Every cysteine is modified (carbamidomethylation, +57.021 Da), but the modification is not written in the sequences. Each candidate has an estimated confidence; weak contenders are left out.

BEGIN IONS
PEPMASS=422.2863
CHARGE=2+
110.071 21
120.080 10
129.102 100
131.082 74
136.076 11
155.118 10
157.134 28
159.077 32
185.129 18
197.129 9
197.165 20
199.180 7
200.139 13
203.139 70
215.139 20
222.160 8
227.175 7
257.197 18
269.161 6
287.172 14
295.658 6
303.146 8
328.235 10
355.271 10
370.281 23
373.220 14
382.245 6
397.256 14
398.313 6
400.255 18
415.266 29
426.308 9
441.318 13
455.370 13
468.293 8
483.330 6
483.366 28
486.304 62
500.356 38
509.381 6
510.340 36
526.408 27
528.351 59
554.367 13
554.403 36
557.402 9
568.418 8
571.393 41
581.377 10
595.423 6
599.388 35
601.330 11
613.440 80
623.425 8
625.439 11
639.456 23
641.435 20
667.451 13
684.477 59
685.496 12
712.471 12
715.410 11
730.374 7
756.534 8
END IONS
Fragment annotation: y2+ +AL 203.139, y5+ +KII 557.402, y6+ +K 685.496, y7+ +A 756.534, b2+ +SA 159.077, b3+ +K 287.172, b4+ +K 415.266, b5+ +I 528.351, b6+ +I 641.435, b7+ +A 712.471, y2-H2O+ 185.129, b3-H2O+ 269.161, b4-H2O+ 397.256, b5-H2O+ 510.340, b6-H2O+ 623.425, a2+ 131.082, a5+ 500.356, a6+ 613.440, a7+ 684.477, internal AKK 328.235, internal KII 355.271, internal KKI 370.281, internal KIIA 426.308, internal AKKI 441.318, internal KKII 483.366
Leading candidate: SAKKIIAL (0.99)
Modifications: none; Error: -1.1 ppm; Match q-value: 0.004; Protein: Acetyl-CoA hydrolase (CELE_ZK1320.9, Q09657); Protein positions: 180-187; Measured neutral mass: 842.558 Da; Order not fixed by the main ion series: none

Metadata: Sampled organism(s): Caenorhabditis elegans. Sample conditions: strain: syp-4::ha(ie29); gfp::cosa-1(meIs8); genotype: HA-tagged SYP-4, GFP-tagged COSA-1; material: meiotic nuclei from germline; time: young adult (48 hours after L1); medium: peptone-enriched nematode growth medium with E. coli OP50; treatment: bait: anti-HA antibody (SYP-4::HA); extract: anti-HA immunoprecipitation, in-gel digestion. Proteolytic enzyme: chymotrypsin.